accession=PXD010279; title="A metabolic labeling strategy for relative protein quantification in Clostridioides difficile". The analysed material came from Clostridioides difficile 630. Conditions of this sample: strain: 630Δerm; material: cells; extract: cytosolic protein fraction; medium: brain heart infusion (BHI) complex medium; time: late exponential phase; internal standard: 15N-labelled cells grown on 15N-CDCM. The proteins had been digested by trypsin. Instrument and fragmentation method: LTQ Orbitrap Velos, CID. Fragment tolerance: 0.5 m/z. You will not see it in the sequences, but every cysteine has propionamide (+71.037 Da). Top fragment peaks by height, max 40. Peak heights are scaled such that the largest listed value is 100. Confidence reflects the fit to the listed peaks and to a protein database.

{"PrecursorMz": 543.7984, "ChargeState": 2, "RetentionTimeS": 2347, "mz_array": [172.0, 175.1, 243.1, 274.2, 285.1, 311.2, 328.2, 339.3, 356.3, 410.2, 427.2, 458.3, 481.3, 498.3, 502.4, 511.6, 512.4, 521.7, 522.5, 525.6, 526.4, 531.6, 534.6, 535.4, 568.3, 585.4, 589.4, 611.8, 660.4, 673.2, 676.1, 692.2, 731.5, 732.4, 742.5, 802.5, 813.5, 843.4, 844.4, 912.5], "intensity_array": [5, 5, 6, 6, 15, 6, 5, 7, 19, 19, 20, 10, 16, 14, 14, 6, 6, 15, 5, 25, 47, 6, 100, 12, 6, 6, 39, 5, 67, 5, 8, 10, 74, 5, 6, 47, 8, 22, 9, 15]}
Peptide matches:
  GNLAAASDIVR | 0.99
Modified residues: none
Formula: C45H79N15O16
Calculated monoisotopic mass: 1085.5829 Da
Error: -0.6 ppm
Share of listed intensity explained: 73%
Bonds covered: 8 of 10
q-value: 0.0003
Order not fixed by the main ion series: G1-N2, D8-I9
Peak assignments: 534.6: prec-H2O++ | 731.5: y7 | 660.4: y6 | 802.5: y8 | 589.4: y5 | 427.2: b5 | 356.3: b4 | 410.2: b5-NH3 | 481.3: b6-NH3 | 285.1: b3 | 912.5: b10 | 498.3: b6 | 502.4: y4 | 458.3: y9++ | 813.5: b9 | 339.3: b4-NH3 | 585.4: b7 | 274.2: y2 | 568.3: b7-NH3 | 732.4: y7 M+1 | 172.0: b2 | 328.2: a4 | 175.1: y1